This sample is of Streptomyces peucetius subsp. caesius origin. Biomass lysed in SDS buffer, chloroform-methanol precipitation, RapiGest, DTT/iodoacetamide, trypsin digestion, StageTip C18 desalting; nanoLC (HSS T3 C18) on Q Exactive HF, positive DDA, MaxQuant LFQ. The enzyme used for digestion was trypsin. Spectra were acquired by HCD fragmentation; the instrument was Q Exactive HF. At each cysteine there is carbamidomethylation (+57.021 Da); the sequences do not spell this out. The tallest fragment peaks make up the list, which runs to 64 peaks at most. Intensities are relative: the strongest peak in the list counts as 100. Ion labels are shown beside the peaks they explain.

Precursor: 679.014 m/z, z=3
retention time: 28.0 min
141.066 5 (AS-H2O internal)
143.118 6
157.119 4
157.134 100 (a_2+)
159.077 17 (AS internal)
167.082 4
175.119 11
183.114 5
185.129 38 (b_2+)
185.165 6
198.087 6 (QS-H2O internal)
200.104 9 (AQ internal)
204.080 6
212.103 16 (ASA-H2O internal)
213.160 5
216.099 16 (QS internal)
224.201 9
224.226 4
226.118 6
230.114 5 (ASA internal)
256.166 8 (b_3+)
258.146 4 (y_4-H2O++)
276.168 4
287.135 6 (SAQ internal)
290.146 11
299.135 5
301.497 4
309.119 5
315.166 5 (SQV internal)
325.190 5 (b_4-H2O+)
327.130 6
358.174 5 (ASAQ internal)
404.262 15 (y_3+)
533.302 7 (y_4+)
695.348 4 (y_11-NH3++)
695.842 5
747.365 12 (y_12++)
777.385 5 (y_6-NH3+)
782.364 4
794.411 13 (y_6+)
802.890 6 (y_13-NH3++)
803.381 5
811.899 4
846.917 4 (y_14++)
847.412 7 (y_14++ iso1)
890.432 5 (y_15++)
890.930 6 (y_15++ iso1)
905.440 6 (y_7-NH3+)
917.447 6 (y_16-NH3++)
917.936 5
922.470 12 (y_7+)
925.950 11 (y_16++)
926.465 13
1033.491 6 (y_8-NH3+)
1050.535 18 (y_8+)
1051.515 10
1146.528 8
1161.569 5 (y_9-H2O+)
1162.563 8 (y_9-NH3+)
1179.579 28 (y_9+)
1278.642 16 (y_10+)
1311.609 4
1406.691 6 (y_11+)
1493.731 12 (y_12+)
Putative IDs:
1. AIASAQSQVEQQNFETRK (prob. 0.99)
Monoisotopic mass: 2034.0130 Da | Share of listed intensity explained: 74% | Cleavages seen: 12 of 17 | Protein's organism: Streptomyces peucetius | Residues the ladder does not order: A1-I2, A5-Q6, N13-F14, T16-K18